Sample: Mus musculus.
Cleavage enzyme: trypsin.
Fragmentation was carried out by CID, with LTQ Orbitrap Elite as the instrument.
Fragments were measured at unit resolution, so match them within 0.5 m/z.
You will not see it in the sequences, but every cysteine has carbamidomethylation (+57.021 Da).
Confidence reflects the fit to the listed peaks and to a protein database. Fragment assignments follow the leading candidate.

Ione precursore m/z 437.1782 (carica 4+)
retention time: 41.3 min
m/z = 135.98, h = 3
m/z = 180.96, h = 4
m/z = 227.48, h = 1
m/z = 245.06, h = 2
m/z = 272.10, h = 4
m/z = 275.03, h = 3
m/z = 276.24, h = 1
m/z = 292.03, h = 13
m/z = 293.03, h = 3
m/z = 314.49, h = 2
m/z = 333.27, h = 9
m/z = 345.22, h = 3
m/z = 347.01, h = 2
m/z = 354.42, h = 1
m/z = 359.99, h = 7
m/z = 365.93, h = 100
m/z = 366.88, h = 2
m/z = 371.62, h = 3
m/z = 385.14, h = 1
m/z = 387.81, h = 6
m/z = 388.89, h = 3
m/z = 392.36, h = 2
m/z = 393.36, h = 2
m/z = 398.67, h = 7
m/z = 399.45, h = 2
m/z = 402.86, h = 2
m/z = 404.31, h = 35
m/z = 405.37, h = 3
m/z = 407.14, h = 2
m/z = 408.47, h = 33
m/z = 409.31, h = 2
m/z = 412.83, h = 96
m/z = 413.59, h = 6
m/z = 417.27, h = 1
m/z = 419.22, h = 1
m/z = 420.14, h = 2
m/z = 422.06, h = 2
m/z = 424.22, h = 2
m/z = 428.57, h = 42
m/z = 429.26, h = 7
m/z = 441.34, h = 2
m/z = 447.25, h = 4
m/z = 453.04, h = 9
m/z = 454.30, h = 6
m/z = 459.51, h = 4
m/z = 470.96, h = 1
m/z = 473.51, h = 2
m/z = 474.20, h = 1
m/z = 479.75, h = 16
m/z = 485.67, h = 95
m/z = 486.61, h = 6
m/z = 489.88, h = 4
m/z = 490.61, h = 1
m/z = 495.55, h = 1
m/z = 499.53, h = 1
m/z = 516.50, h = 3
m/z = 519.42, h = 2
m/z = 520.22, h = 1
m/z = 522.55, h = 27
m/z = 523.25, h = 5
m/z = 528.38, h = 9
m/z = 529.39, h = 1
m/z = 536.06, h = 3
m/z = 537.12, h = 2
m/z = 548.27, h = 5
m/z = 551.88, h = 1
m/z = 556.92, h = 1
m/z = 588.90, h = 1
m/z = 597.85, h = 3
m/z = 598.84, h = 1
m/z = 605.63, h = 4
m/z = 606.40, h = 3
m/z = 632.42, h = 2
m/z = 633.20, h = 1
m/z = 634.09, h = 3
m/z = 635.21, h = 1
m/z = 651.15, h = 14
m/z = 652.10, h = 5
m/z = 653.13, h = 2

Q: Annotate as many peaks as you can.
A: 272.10 is y2 +PR, 548.27 is y9++, 365.93 is y9+++, 404.31 is y10+++ +D, 485.67 is y12+++ +DE, 528.38 is y13+++ +Q, 292.03 is b2 +YQ, 407.14 is b3 +D, 536.06 is b4 +E, 651.15 is b5 +D, 454.30 is y4-H3PO4, 333.27 is y9-H3PO4+++, 453.04 is y12-H3PO4+++, 479.75 is y12-H2O+++, 632.42 is b11-H3PO4++, 522.55 is y13-H2O+++ or y13-NH3+++, 412.83 is precursor-H3PO4++++, 537.12 is b4 isotope, 652.10 is b5 isotope

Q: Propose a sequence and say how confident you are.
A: YQDEDGPHDHS[+79.9663]LPR - 99%

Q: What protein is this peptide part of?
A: Disks large homolog 2 (Dlg2, Q91XM9), residues 18 to 31.

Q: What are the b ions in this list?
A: b2, b3, b4 and b5.

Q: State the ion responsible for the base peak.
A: The peak at m/z 365.93 is assigned to y9+++, which represents the last 9 residues (GPHDHSLPR), charge 3+.

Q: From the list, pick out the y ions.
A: y2, y9, y10, y12 and y13.